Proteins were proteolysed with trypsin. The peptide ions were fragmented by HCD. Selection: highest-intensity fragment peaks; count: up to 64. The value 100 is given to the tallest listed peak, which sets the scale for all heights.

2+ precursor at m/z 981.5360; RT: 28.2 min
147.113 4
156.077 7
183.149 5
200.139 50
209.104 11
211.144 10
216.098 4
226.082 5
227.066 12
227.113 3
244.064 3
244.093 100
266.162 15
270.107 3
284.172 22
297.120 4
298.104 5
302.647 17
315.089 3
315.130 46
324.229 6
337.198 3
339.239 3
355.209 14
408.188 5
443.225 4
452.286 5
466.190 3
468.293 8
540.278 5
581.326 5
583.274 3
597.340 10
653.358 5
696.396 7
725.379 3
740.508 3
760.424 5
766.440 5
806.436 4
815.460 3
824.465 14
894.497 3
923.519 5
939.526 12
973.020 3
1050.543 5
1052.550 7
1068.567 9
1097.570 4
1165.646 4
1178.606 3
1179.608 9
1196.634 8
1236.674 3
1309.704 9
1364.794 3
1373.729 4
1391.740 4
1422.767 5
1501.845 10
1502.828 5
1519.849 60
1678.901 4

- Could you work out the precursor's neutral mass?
  1961.057 Da, where the mass equals 2 times (m/z − 1.00728).

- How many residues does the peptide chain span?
  18 residues in total.

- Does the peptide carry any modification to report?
  Nope.

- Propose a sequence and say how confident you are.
  DQAKPLLQEGSVVEIAHK [almost certain]

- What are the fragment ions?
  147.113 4 y1
156.077 7 ?
183.149 5 int(PL-CO)
200.139 50 int(AK)
209.104 11 int(AH)
211.144 10 int(PL)
216.098 4 a2
226.082 5 b2-H2O
227.066 12 b2-NH3
227.113 3 ?
244.064 3 ?
244.093 100 b2
266.162 15 y2-H2O
270.107 3 ?
284.172 22 y2
297.120 4 b3-H2O
298.104 5 b3-NH3
302.647 17 ?
315.089 3 ?
315.130 46 b3
324.229 6 int(PLL)
337.198 3 y3-H2O
339.239 3 int(KPL)
355.209 14 y3
408.188 5 ?
443.225 4 b4
452.286 5 int(PLLQ)
466.190 3 ?
468.293 8 y4
540.278 5 b5
581.326 5 int(PLLQE)
583.274 3 ?
597.340 10 y5
653.358 5 b6
696.396 7 y6
725.379 3 ?
740.508 3 ?
760.424 5 y14^2
766.440 5 b7
806.436 4 ?
815.460 3 ?
824.465 14 ?
894.497 3 b8
923.519 5 ?
939.526 12 y9
973.020 3 precursor-NH3^2
1050.543 5 ?
1052.550 7 ?
1068.567 9 y10
1097.570 4 ?
1165.646 4 ?
1178.606 3 y11-H2O
1179.608 9 y11-NH3
1196.634 8 y11
1236.674 3 ?
1309.704 9 y12
1364.794 3 ?
1373.729 4 ?
1391.740 4 ?
1422.767 5 ?
1501.845 10 y14-H2O
1502.828 5 y14-NH3
1519.849 60 y14
1678.901 4 b16

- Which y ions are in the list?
  y1, y2, y3, y4, y5, y6, y9, y10, y11, y12 and y14.